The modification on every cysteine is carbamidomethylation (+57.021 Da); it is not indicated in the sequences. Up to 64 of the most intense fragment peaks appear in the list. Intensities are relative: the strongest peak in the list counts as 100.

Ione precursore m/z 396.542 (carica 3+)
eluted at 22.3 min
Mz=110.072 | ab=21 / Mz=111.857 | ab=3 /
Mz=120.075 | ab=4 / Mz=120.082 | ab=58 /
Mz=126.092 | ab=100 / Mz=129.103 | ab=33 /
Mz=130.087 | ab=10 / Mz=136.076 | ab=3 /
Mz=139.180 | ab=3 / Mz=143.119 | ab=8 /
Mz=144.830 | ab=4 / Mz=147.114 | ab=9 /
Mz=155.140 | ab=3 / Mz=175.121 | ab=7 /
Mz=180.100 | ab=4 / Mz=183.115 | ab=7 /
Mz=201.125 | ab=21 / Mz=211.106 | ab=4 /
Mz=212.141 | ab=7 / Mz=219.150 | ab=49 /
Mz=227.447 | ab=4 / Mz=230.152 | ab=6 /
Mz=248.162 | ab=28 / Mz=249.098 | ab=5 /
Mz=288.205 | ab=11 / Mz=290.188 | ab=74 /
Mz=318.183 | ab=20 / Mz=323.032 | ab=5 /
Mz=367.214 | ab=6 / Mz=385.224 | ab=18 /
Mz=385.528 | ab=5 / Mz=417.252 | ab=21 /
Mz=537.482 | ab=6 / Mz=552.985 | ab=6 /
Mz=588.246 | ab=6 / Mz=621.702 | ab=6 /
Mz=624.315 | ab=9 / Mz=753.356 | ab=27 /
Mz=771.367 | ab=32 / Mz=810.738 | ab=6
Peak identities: y1 147.114, y2 248.162, y3 385.224, y6 771.367, b2 318.183, b3 417.252, y1-H2O 129.103, y1-NH3 130.087, y2-H2O 230.152, y3-H2O 367.214, y5-H2O 624.315, y6-H2O 753.356, a1 143.119, a2 290.188, imm(H) 110.072, imm(F) 120.082
Best match: (+42.01)-KFVEEQHTK [highly likely]; K(+42.01)FVEEQHTK [less likely]
Positional isomers that this scan does not fully resolve.
Modifications: acetylation on the N-terminus
Formula: C53H82N14O17
Bond coverage: 5 of 8
Neutral mass: 1186.604 Da
Stretches of unproven order: K1-F2, E4-Q6

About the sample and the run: The sample comes from Homo sapiens. Proteolysis: trypsin. Note that fragmentation was by HCD.